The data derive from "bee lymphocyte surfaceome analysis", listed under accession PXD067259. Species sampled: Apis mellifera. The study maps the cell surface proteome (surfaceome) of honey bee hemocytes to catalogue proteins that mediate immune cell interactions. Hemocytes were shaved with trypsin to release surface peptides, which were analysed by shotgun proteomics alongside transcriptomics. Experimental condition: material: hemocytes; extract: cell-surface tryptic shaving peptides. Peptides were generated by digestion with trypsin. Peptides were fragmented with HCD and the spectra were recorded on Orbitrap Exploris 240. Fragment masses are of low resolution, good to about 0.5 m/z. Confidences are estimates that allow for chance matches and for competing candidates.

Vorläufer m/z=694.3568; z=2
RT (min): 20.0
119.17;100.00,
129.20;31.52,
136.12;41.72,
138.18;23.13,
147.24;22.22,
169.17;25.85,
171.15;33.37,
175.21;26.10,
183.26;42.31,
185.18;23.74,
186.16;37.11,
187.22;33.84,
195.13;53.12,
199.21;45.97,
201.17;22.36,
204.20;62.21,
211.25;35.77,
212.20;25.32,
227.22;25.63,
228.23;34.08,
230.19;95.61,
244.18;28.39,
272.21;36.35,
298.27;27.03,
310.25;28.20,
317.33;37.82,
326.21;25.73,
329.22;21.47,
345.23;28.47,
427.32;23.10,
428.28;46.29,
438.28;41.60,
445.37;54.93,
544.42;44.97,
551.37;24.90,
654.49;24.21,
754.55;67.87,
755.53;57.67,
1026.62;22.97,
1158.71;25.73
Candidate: TQDSSDPIVQIGK (confidence 0.99)
Mods: none
Chemical formula: C58H98N16O23
Monoisotopic mass: 1386.6991 Da
Matched intensity: 41%
Bond coverage: 9 of 12
Protein's organism: Apis mellifera
Precursor neutral mass: 1386.699 Da
Peak annotations: 129.20 (y1-H2O); 147.24 (y1); 186.16 (y2-H2O); 204.20 (y2); 230.19 (b2); 317.33 (y3); 329.22 (y6++); 345.23 (b3); 427.32 (y4-H2O); 428.28 (y4-NH3); 445.37 (y4); 544.42 (y5); 754.55 (y7); 1026.62 (y10-NH3); 1158.71 (y11)